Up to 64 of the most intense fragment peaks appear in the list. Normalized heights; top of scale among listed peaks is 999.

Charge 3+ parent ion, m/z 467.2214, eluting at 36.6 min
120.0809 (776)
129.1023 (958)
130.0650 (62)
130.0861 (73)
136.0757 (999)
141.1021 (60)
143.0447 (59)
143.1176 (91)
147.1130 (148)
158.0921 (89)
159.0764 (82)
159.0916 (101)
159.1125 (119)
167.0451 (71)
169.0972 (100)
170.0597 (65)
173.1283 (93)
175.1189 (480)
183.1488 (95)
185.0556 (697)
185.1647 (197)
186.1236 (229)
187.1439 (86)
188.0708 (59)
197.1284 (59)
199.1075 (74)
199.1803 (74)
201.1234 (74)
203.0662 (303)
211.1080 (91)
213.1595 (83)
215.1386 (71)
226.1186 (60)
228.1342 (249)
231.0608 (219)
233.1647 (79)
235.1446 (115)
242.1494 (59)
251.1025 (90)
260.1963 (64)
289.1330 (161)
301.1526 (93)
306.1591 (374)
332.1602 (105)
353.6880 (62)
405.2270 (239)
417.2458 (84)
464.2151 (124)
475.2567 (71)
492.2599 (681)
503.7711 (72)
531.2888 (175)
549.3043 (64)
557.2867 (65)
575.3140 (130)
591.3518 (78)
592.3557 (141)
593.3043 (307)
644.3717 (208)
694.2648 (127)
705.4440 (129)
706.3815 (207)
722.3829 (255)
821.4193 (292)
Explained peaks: y1+ 175.1189; y2+ 306.1591; y3+ 405.2270; y4+ 492.2599; y5+ 593.3043; y7+ 821.4193; y8++ 475.2567; y9++ 503.7711; b2+ 231.0608; b6+ 694.2648; y1-NH3+ 158.0921; y2-NH3+ 289.1330; a2+ 203.0662; internal-GKD 301.1526; internal-DYGK 464.2151; Y immonium 136.0757
Proposed peptide: DDYGKDLTSVMR
Confidence in the match: very high
Formula: C58H94N16O22S
Calculated mass: 1398.6449 Da
Intensity explained: 39%
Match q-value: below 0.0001
Measured neutral mass: 1398.642 Da
Specificity: one end was not made by the enzyme

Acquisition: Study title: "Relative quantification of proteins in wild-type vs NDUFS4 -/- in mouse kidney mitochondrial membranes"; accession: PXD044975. Derived from Mus musculus. Protein digestion was performed with trypsin. Instrument and fragmentation method: Q Exactive HF, HCD.